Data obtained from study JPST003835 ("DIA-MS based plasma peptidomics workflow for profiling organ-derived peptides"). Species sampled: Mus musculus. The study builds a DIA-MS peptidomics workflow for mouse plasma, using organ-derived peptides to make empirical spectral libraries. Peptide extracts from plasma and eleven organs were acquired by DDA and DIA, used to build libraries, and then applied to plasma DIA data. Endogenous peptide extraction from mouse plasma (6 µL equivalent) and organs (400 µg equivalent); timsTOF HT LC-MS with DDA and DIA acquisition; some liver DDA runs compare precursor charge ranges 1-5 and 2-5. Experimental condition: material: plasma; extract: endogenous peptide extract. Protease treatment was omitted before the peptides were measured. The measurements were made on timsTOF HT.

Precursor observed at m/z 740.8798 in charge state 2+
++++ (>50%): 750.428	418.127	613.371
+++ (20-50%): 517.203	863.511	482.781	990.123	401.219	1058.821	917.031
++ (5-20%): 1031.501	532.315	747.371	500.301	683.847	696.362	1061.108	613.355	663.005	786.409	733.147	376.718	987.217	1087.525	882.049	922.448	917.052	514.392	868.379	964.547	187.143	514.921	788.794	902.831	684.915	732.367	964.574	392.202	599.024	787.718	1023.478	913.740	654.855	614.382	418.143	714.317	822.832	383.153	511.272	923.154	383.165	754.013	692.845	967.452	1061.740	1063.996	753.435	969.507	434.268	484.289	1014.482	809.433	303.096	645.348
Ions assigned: y3 at 401.219, y5 at 613.371, y6 at 750.428, y7 at 863.511, y8 at 964.547, y8++ at 482.781, y9++ at 532.315, b2 at 303.096, b3 at 418.127, b4 at 517.203, b7 at 868.379, y11-H2O++ at 645.348, precursor-NH3++ at 732.367
Best candidate: [+42.0106]-MEDVTLHIVERP [firm]
Modifications: acetylation on the N-terminus; Molecular formula: C64H105N17O21S; Calculated mass: 1479.7392 Da; Precursor mass error: +4.0 ppm; Matched intensity: 38%; Cleavages seen: 7 of 11; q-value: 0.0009; Protein match: Caveolae-associated protein 1 (Cavin1, O54724); Location: 1-12; Measured neutral mass: 1479.745 Da